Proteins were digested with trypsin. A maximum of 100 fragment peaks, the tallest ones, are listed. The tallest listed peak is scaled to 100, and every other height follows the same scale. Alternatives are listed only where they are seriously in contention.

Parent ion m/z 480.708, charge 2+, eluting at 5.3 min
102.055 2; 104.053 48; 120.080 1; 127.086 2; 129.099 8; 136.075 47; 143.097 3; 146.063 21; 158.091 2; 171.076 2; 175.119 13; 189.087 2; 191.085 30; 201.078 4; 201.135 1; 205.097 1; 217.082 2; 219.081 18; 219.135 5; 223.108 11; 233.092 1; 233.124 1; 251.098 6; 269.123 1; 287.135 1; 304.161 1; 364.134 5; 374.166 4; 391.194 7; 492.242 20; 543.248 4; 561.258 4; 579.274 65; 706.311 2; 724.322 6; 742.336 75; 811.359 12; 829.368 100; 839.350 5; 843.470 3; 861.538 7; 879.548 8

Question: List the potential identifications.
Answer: MSYSTSER (confidence 0.99)

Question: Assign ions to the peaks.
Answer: 829.37 y7 | 742.34 y6 | 579.27 y5 | 104.05 imm. M | 136.08 imm. Y | 191.09 a2 | 492.24 y4 | 219.08 b2 | 175.12 y1 | 811.36 y7-18 | 391.19 y3 | 724.32 y6-18 | 364.13 b3-18 | 561.26 y5-18 | 374.17 y3-17 | 171.08 internal-ST-18 | 102.06 imm. E | 217.08 internal-SE | 158.09 y1-17 | 189.09 internal-ST | 287.14 y2-17 | 304.16 y2

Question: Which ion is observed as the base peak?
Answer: m/z 829.368 is y7: the last 7 residues (SYSTSER), charge 1+.

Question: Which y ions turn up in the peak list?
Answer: y1, y2, y3, y4, y5, y6 and y7.

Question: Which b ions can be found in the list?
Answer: b2.

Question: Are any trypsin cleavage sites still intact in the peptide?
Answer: There are none.